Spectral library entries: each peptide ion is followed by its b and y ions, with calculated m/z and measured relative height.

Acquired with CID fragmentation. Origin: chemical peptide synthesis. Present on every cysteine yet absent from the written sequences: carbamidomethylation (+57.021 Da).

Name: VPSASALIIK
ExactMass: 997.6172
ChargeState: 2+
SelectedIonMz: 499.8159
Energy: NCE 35
#mass | Abund | ion
147.113 | 9 | y1
197.128 | 48 | b2
260.197 | 20 | y2
279.205 | 1 | y5++
284.160 | 10 | b3
355.198 | 20 | b4
358.239 | 4 | y7++
373.281 | 22 | y3
401.755 | 10 | y8++
442.230 | 18 | b5
450.282 | 999 | y9++
486.365 | 50 | y4
513.267 | 55 | b6
557.402 | 32 | y5
626.351 | 18 | b7
644.434 | 74 | y6
715.471 | 46 | y7
739.435 | 25 | b8
802.503 | 196 | y8
852.519 | 31 | b9
899.556 | 49 | y9

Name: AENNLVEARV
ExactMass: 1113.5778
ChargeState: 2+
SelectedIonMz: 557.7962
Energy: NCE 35
#mass | Abund | ion
287.171 | 4 | y5++
343.713 | 8 | y6++
457.756 | 98 | y8++
474.267 | 802 | y4
542.257 | 344 | b5
573.336 | 999 | y5
641.325 | 233 | b6
686.420 | 202 | y6
770.368 | 82 | b7
800.462 | 109 | y7
841.405 | 68 | b8
914.505 | 221 | y8
997.506 | 10 | b9
1043.548 | 1 | y9

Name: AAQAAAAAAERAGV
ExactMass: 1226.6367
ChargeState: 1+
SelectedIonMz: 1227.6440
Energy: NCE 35
#mass | Abund | ion
342.177 | 6 | b4
402.246 | 278 | y4
413.214 | 44 | b5
484.251 | 123 | b6
531.289 | 36 | y5
555.289 | 221 | b7
602.326 | 91 | y6
626.326 | 243 | b8
673.363 | 98 | y7
697.363 | 163 | b9
744.400 | 114 | y8
815.437 | 132 | y9
826.405 | 113 | b10
886.474 | 189 | y10
957.511 | 210 | y11
982.506 | 999 | b11
1053.544 | 186 | b12
1085.570 | 129 | y12
1110.565 | 266 | b13
1156.607 | 45 | y13

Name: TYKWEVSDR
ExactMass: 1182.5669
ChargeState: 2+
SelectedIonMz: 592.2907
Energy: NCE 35
#mass | Abund | ion
175.119 | 38 | y1
265.118 | 33 | b2
290.146 | 11 | y2
290.150 | 11 | b4++
303.148 | 3 | y5++
377.178 | 69 | y3
393.213 | 49 | b3
396.188 | 5 | y6++
404.205 | 3 | b6++
460.235 | 726 | y7++
476.246 | 162 | y4
505.235 | 12 | b8++
541.767 | 90 | y8++
579.293 | 164 | b4
605.289 | 330 | y5
708.335 | 64 | b5
791.368 | 999 | y6
807.404 | 48 | b6
894.436 | 9 | b7
919.463 | 213 | y7
1009.463 | 72 | b8
1082.526 | 3 | y8

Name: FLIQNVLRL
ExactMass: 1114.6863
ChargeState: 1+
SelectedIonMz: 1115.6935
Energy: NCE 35
#mass | Abund | ion
374.244 | 28 | b3
401.287 | 28 | y3
500.355 | 98 | y4
502.302 | 39 | b4
614.398 | 134 | y5
616.345 | 101 | b5
715.414 | 239 | b6
742.457 | 79 | y6
828.498 | 96 | b7
855.541 | 68 | y7
968.625 | 58 | y8
984.599 | 999 | b8

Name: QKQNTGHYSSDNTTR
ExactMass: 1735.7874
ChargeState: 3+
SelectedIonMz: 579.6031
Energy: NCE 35
#mass | Abund | ion
175.119 | 67 | y1
329.169 | 64 | b6++
347.162 | 51 | y6++
385.219 | 28 | b3
397.699 | 140 | b7++
472.209 | 407 | y8++
479.230 | 207 | b8++
491.257 | 146 | y4
499.262 | 347 | b4
522.747 | 52 | b9++
540.739 | 999 | y9++
566.263 | 433 | b10++
606.284 | 113 | y5
657.331 | 219 | b6
693.316 | 272 | y6
731.321 | 524 | b13++
780.348 | 870 | y7
794.390 | 194 | b7
804.872 | 167 | y14++
943.412 | 268 | y8

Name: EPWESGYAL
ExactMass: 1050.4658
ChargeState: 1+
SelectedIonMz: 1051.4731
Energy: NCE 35
#mass | Abund | ion
366.202 | 5 | y3
413.182 | 120 | b3
423.224 | 3 | y4
510.256 | 76 | y5
542.225 | 81 | b4
629.257 | 66 | b5
639.298 | 100 | y6
686.278 | 74 | b6
825.378 | 178 | y7
849.341 | 641 | b7
920.378 | 999 | b8
922.430 | 26 | y8

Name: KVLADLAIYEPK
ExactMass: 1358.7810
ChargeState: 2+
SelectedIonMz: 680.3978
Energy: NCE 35
#mass | Abund | ion
228.171 | 55 | b2
244.166 | 332 | y2
341.255 | 56 | b3
356.224 | 24 | b7++
373.208 | 63 | y3
412.292 | 90 | b4
494.297 | 6 | b9++
510.274 | 36 | y9++
527.319 | 202 | b5
536.271 | 200 | y4
558.819 | 3 | b10++
566.816 | 7 | y10++
607.345 | 6 | b11++
616.350 | 8 | y11++
640.403 | 123 | b6
649.356 | 185 | y5
711.440 | 122 | b7
720.393 | 257 | y6
824.524 | 206 | b8
833.477 | 358 | y7
948.504 | 375 | y8
987.587 | 197 | b9
1019.541 | 530 | y9
1116.630 | 650 | b10
1132.625 | 999 | y10
1213.683 | 5 | b11
1231.693 | 526 | y11